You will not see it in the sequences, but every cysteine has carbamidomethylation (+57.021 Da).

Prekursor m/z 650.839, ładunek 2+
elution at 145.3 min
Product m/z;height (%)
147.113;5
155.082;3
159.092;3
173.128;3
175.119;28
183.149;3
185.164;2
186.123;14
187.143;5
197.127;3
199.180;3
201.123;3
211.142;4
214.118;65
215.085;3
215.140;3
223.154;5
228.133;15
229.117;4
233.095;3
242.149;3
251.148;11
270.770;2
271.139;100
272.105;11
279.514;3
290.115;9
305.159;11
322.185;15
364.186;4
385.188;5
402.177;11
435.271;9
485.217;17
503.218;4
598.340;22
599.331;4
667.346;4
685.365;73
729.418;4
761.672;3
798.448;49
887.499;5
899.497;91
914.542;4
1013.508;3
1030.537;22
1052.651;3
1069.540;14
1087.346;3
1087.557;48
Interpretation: CIQTYLSLFR
P(correct): 0.80
Alternatives: CIQTLYSLFR 0.15
Two adjacent residues could be the other way round.
Observed mass: 1299.663 Da
Labelled peaks (top candidate): 899.50 is y7; 798.45 is y6; 175.12 is y1; 485.22 is b4-H2O; 322.19 is y2; 402.18 is b3; 305.16 is y2-NH3; 435.27 is y3; 364.19 is YLS internal

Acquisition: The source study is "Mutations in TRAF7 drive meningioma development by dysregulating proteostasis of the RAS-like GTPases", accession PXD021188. The biological source of the sample is Homo sapiens. Recorded for this sample: material: primary meningeal cells; extract: tryptic digest, total proteome. Proteolytic enzyme: trypsin. Instrument | Q Exactive HF.